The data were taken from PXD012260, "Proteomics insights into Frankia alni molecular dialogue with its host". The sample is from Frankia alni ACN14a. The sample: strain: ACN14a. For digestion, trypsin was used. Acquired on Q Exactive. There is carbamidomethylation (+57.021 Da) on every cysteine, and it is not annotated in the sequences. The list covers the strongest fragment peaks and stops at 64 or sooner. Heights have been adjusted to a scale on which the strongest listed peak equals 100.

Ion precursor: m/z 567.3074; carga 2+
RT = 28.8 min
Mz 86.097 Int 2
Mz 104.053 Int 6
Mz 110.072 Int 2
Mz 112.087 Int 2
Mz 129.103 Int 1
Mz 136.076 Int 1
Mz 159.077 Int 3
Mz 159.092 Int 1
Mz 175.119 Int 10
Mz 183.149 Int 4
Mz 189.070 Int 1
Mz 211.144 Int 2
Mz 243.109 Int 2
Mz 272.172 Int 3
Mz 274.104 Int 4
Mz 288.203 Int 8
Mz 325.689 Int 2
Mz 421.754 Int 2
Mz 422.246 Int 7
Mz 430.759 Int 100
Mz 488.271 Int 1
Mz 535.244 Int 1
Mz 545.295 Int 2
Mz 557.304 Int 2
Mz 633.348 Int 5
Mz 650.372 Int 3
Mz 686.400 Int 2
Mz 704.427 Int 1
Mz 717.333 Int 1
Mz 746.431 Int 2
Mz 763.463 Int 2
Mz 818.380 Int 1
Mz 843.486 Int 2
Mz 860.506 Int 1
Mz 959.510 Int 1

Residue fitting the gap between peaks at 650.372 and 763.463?
gap=113.091; residue=leucine or isoleucine (L/I); residue mass=113.084

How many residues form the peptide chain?
Number of residues: 10.

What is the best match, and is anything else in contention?
TGDPLGYVRR 99%

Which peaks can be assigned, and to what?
{"imm. L/I": 86.097, "imm. R-NH3": 112.087, "imm. Y": 136.076, "b2": 159.077, "y1": 175.119, "int. PL-CO": 183.149, "int. PL": 211.144, "b3": 274.104, "y5++": 325.689, "y7-NH3++": 422.246, "y7++": 430.759, "y8++": 488.271, "y5-NH3": 633.348, "y5": 650.372, "int. PLGYVR": 686.400, "y6-NH3": 746.431, "y6": 763.463, "y7-NH3": 843.486, "y7": 860.506, "b9": 959.510}

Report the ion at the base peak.
m/z 430.759 is identified as y7++, representing the last 7 residues (PLGYVRR), charge 2+.

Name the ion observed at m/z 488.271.
The ion at m/z 488.271 is y8++, corresponding to the last 8 residues (DPLGYVRR), charge 2+.